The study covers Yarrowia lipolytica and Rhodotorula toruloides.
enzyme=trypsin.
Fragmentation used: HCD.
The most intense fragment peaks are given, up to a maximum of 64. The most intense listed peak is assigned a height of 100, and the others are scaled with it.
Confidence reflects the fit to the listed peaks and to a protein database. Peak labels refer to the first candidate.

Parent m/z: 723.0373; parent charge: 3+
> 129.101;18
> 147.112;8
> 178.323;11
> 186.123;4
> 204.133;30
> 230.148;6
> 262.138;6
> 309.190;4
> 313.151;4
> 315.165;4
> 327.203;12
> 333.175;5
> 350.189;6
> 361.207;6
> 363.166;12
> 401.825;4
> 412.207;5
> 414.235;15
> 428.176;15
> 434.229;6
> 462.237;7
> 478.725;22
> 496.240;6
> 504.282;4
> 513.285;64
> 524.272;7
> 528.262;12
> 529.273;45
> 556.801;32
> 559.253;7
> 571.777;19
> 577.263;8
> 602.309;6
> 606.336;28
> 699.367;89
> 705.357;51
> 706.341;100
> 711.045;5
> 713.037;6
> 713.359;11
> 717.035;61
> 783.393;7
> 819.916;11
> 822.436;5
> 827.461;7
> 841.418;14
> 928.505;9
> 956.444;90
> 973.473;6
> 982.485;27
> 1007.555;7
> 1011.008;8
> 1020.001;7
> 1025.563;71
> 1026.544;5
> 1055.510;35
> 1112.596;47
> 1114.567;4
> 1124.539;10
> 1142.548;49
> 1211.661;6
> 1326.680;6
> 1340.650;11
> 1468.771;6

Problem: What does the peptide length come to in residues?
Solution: Its length is 21 residues.

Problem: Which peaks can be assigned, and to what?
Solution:
- y_1-H2O, 129.101
- y_1, 147.112
- y_2-H2O, 186.123
- y_2, 204.133
- int(TK), 230.148
- int(PTK-H2O), 309.190
- int(PSQ), 313.151
- y_3-H2O, 315.165
- int(PTK), 327.203
- y_3, 333.175
- y_7++, 350.189
- b_8-H2O++, 412.207
- y_8++, 414.235
- int(PSQD), 428.176
- y_4, 434.229
- b_9++, 478.725
- int(PPATE), 496.240
- y_10-H2O++, 504.282
- y_10++, 513.285
- b_10++, 528.262
- b_5, 529.273
- y_11++, 556.801
- b_11++, 571.777
- y_6, 602.309
- y_12++, 606.336
- y_7, 699.367
- b_7, 713.359
- precursor-H2O+++, 717.035
- b_15++, 783.393
- y_16++, 819.916
- y_8, 827.461
- b_8, 841.418
- y_9, 928.505
- b_9, 956.444
- b_19-H2O++, 973.473
- b_19++, 982.485
- y_10-H2O, 1007.555
- b_20++, 1011.008
- y_10, 1025.563
- b_10, 1055.510
- y_11, 1112.596
- b_11-H2O, 1124.539
- b_11, 1142.548
- y_12, 1211.661
- y_13, 1326.680
- b_13, 1340.650

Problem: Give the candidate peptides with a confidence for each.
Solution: {"RSPSTPSQDVSPTKPPATEGK": "99%"}

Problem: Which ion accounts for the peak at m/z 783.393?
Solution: Peak m/z 783.393 -> b_15++: the first 15 residues (RSPSTPSQDVSPTKP), charge 2+.

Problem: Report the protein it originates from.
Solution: Proteophosphoglycan ppg4 (FGENESH: predicted gene_9.214, A0A0K3CK07, Rhodotorula toruloides), residues 916 to 936.